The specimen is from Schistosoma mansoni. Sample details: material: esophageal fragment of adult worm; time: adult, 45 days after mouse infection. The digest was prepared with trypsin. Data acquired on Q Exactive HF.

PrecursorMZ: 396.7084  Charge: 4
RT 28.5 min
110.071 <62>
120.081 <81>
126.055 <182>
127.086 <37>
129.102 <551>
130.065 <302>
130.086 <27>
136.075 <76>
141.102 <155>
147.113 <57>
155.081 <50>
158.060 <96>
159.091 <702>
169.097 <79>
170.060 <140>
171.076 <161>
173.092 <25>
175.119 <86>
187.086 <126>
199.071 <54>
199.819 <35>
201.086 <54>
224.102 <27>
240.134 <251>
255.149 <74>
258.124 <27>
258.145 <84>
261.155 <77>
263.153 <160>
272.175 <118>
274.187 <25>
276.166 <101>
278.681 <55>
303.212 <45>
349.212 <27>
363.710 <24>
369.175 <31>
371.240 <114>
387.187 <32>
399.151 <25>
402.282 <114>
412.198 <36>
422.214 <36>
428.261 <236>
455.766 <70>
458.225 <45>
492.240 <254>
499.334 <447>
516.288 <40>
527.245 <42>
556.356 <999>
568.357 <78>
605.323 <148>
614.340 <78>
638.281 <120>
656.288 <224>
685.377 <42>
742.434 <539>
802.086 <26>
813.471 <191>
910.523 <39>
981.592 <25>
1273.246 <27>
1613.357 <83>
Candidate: ESAEKEPAWGPVRK
Confidence: very high, 99%
Chemical formula: C70H110N20O22 | Bond coverage: 8 of 13
Matched peaks:
ion	m/z
GP-CO internal	127.086
y1-H2O+	129.102
y1-NH3+	130.086
PA-CO internal	141.102
y1+	147.113
GP internal	155.081
immonium W	159.091
PA internal	169.097
AE-CO internal	173.092
b2-H2O+	199.071
AE internal	201.086
EK-H2O internal	240.134
AW internal	258.124
EK internal	258.145
y5++	278.681
y2+	303.212
EKE-H2O internal	369.175
EKE internal	387.187
b4-H2O+	399.151
y3+	402.282
PAWG internal	412.198
y8++	455.766
AEKE internal	458.225
y4+	499.334
b5-H2O+	527.245
y5+	556.356
b6-H2O+	656.288
y6+	742.434
y7+	813.471
y8+	910.523